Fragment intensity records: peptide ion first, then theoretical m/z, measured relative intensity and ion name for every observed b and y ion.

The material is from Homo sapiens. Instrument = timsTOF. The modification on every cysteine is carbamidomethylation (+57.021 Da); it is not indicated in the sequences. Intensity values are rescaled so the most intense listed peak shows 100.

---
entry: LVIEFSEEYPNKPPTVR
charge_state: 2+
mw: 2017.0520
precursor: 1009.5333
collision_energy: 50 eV
mz: [569.341, 455.286, 689.387, 472.288, 811.478, 1416.712, 947.472, 213.160, 908.531, 1110.535, 818.429, 1200.637, 375.235, 1692.823, 697.436, 1563.780, 1071.595]
abundance: [100, 72, 57, 43, 30, 28, 28, 27, 26, 25, 24, 24, 23, 21, 16, 16, 15]
ann: ["y5", "b4", "b6", "y4", "y7", "y12", "b8", "b2", "y8", "b9", "b7", "y10", "y3", "y14", "y6", "y13", "y9"]

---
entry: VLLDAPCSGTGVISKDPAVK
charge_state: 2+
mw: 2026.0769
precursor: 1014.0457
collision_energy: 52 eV
mz: [414.271, 529.298, 1013.599, 857.509, 512.308, 1370.698, 213.160, 744.425, 246.181, 913.445, 769.391, 441.271, 1014.492, 657.393, 1515.784, 317.218, 1171.668, 1418.731]
abundance: [100, 83, 67, 59, 58, 57, 50, 49, 47, 46, 45, 38, 34, 32, 32, 28, 26, 15]
ann: ["y4", "y5", "y10", "y8", "b5", "b14", "b2", "y7", "y2", "b9", "b7", "b4", "b10", "y6", "y15", "y3", "y12", "y14"]

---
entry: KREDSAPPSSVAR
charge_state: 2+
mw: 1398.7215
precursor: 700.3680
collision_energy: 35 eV
mz: [871.463, 529.273, 713.394, 519.289, 1115.533, 784.431]
abundance: [100, 49, 41, 39, 33, 32]
ann: ["y9", "b4", "y7", "y5", "y11", "y8"]

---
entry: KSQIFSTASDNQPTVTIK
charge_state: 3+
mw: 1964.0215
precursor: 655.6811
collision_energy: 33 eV
mz: [658.413, 361.245, 863.462, 604.345, 1179.564, 792.425, 691.377, 457.277, 786.472, 950.494, 475.751, 344.193, 900.515, 654.315, 909.965, 561.361, 329.710, 346.192, 637.833, 302.676, 590.286, 1065.521, 1102.574, 587.309, 533.264, 754.883, 1015.542, 1307.623, 460.313, 260.197, 1173.611]
abundance: [100, 25, 24, 23, 22, 21, 18, 18, 16, 15, 15, 15, 15, 14, 13, 12, 11, 11, 10, 9, 9, 8, 8, 8, 7, 7, 6, 6, 5, 4, 2]
ann: ["y6", "y3", "b8", "b5", "b11", "b7", "b6", "b4", "y7", "b9", "b9^2+", "b3", "y8", "b12^2+", "b17^2+", "y5", "y6^2+", "b6^2+", "y12^2+", "b5^2+", "b11^2+", "b10", "y10", "y11^2+", "b10^2+", "y14^2+", "y9", "b12", "y4", "y2", "y11"]

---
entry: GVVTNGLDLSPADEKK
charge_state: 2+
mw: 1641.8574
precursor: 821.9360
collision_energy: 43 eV
mz: [256.166, 519.277, 357.213, 404.250, 687.367, 756.389, 887.483, 1002.510, 774.399, 1115.594]
abundance: [100, 60, 50, 48, 48, 44, 38, 37, 29, 27]
ann: ["b3", "y4", "b4", "y3", "y6", "b8", "y8", "y9", "y7", "y10"]

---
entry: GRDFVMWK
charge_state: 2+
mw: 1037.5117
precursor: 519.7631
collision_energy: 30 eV
mz: [476.225, 575.294, 706.334, 563.301, 329.157, 333.192, 464.233, 892.413]
abundance: [100, 93, 60, 55, 52, 50, 32, 15]
ann: ["b4", "b5", "b6", "y4", "b3", "y2", "y3", "b7"]

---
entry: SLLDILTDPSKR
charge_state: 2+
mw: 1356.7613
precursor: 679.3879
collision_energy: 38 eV
mz: [487.299, 542.318, 816.457, 429.234, 602.326, 703.373, 929.541, 1044.568, 1157.652, 655.403]
abundance: [100, 72, 67, 40, 30, 30, 29, 28, 21, 19]
ann: ["y4", "b5", "y7", "b4", "y5", "y6", "y8", "y9", "y10", "b6"]

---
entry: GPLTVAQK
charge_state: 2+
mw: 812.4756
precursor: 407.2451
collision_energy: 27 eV
mz: [659.409, 369.213, 468.282, 346.208, 539.319, 546.325, 756.461, 275.171, 445.277]
abundance: [100, 68, 55, 48, 46, 44, 44, 40, 34]
ann: ["y6", "b4", "b5", "y3", "b6", "y5", "y7", "y2", "y4"]

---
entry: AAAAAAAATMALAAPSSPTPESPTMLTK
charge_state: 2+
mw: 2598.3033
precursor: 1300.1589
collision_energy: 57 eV
mz: [670.352, 985.514, 498.267, 569.304, 872.429, 1127.588, 801.392]
abundance: [100, 99, 84, 82, 69, 69, 66]
ann: ["b9", "b12", "b7", "b8", "b11", "b14", "b10"]

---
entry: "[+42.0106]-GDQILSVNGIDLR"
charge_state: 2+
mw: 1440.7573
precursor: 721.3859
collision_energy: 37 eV
mz: [288.203, 403.230, 569.293, 873.479, 516.314, 755.393, 1154.569, 986.563]
abundance: [100, 72, 57, 51, 44, 40, 24, 13]
ann: ["y2", "y3", "b5", "y8", "y4", "b7", "b11", "y9"]

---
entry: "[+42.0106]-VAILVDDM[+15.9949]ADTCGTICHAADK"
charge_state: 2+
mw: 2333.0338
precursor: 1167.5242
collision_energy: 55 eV
mz: [1132.487, 404.214, 701.304, 541.273, 1233.535]
abundance: [100, 86, 74, 67, 62]
ann: ["y10", "y4", "y6", "y5", "y11"]